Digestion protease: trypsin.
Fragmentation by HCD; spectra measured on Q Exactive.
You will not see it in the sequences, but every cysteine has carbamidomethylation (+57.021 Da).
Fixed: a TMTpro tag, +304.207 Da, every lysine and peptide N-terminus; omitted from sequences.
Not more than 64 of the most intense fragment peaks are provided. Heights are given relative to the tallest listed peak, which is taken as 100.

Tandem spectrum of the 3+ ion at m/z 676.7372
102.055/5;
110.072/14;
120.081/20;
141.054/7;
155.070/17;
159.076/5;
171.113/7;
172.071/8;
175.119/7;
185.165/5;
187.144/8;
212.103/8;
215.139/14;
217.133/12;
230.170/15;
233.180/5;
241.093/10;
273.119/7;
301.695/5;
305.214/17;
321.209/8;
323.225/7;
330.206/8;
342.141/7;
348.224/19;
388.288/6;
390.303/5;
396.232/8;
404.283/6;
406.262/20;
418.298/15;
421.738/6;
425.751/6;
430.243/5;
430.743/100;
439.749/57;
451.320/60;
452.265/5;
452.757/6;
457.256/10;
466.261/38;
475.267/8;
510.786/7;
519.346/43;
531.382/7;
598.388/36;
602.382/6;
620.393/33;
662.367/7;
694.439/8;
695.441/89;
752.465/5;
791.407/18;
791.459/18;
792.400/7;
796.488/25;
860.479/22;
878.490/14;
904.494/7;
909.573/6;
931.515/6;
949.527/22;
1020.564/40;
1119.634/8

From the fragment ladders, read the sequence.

The precursor at m/z 676.7372, charge 3+, has a neutral mass of 2027.190 Da.

From a start of water plus a proton (19.018), the y ions read from the C-terminal end:
y1 451.320: +432.302 = K(+304.21)
y2 598.388: +147.068 = F
y3 695.441: +97.053 = P
y4 796.488: +101.047 = T
y5 909.573: +113.085 = L/I
From the last y ion to the intact peptide (MH+): 1118.62 = an unassigned stretch

Reading from the N-terminal end, the b series starts at a proton (1.007):
b1 406.262: +405.255 = T with the terminal +304.21
b2 519.346: +113.084 = L/I
b3 620.393: +101.047 = T
b5 791.459: +171.066 = tentatively G + N, order unknown
b6 878.490: +87.031 = S
b7 949.527: +71.037 = A
b8 1020.564: +71.037 = A
b9 1119.634: +99.070 = V

Sequence with mass gaps: TLT[171.066 Da]SAAVLTPFK. Leu and Ile weigh the same, so both are written L.

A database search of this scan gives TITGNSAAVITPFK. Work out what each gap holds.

GN weighs 171.064, for the gap of 171.066.
Peptide mass: 2027.191 Da (calculated).

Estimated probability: 99%
Annotation:
120.081,imm. F
159.076,int TG
171.113,int AV
172.071,int GN
187.144,int IT-CO
215.139,int IT
273.119,int TGN
305.214,tag ion
348.224,y3²⁺
406.262,b1
451.320,y1
519.346,b2
598.388,y2
602.382,b3-H2O
620.393,b3
695.441,y3
791.459,b5
796.488,y4
860.479,b6-H2O
878.490,b6
909.573,y5
931.515,b7-H2O
949.527,b7
1020.564,b8
1119.634,b9